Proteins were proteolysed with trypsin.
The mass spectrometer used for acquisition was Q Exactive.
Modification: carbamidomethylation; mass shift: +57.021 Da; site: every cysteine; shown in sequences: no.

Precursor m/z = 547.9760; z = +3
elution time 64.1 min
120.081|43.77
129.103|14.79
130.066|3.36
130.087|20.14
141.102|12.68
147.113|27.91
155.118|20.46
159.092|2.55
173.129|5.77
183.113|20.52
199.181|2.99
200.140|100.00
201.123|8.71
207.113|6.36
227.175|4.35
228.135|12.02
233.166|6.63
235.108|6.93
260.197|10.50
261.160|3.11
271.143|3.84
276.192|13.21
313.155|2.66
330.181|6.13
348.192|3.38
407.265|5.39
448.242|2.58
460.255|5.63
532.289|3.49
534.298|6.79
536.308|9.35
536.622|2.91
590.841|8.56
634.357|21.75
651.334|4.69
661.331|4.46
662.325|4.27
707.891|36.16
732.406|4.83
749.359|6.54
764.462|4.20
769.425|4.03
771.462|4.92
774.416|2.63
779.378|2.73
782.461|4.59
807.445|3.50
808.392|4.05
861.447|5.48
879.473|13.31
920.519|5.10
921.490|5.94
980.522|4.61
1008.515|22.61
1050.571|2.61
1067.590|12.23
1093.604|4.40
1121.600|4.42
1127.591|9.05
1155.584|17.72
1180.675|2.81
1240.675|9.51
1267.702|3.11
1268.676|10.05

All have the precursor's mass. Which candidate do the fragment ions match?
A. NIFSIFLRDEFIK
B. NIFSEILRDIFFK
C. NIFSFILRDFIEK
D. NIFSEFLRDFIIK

The answer is NIFSIFLRDEFIK, option A. Matches (b and y ions) = 15 for A, 7 for B, 11 for C and 8 for D.

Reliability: 99%
Explained peaks:
120.08	F immonium
129.10	y_1-H2O
130.09	y_1-NH3
147.11	y_1
173.13	int(SI-CO)
183.11	int(SI-H2O)
200.14	a_2
201.12	int(SI)
207.11	int(FS-CO)
228.14	b_2
233.17	int(IF-CO)
235.11	int(FS)
260.20	y_2
261.16	int(IF)
330.18	int(IFS-H2O)
348.19	int(IFS)
407.27	y_3
532.29	int(FLRD)
534.30	y_8 2+
536.31	y_4
590.84	y_9 2+
634.36	y_10 2+
651.33	y_5
707.89	y_11 2+
807.45	y_6
920.52	y_7
1050.57	y_8-NH3
1067.59	y_8
1180.68	y_9
1267.70	y_10